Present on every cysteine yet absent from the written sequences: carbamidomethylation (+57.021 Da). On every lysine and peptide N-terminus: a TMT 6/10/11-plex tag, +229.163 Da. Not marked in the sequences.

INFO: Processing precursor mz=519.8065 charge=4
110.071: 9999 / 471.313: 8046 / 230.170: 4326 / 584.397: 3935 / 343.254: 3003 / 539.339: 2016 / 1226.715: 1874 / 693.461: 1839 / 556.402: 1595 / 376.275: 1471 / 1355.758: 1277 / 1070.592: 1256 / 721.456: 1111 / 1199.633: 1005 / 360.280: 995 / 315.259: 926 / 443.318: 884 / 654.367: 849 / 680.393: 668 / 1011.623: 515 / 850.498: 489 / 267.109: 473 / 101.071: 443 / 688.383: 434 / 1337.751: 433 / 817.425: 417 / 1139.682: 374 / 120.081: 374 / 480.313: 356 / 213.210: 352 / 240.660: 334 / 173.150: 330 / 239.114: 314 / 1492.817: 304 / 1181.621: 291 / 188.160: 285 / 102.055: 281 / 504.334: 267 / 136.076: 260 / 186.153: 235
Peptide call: LQLHESQKDYK (0.99)
Modified residues: only the fixed ones; Chemical formula: C85[13C]12H157N20[15N]3O26; Precursor error: -0.7 ppm; Matched intensity: 87%; Bonds covered: 10 of 10; Protein: Src substrate cortactin (CTTN, Q14247); Protein positions: 256-266; Taxon: Homo sapiens; Order not fixed by the main ion series: none
Peak labels:
- 376.275: y1
- 539.339: y2
- 654.367: y3
- 1011.623: y4
- 1139.682: y5
- 1226.715: y6
- 1355.758: y7
- 1492.817: y8
- 343.254: b1
- 471.313: b2
- 584.397: b3
- 721.456: b4
- 850.498: b5
- 1337.751: y7-H2O
- 315.259: a1
- 443.318: a2
- 556.402: a3
- 693.461: a4
- 239.114: int(HE-CO)
- 267.109: int(HE)
- 688.383: int(SQKD)
- 101.071: immonium Q
- 102.055: immonium E
- 110.071: immonium H
- 136.076: immonium Y
- 230.170: cleaved tag

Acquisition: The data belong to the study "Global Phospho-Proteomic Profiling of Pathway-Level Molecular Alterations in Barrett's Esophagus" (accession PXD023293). This sample is of Homo sapiens origin. Recorded for this sample: material: esophageal biopsy; multiplexed: Barrett's esophagus, paired adjacent normal and non-Barrett's control biopsies. The digestion used trypsin. Instrument: Q Exactive HF-X. Fragment peaks have been charge-reduced to 1+ wherever their charge could be determined.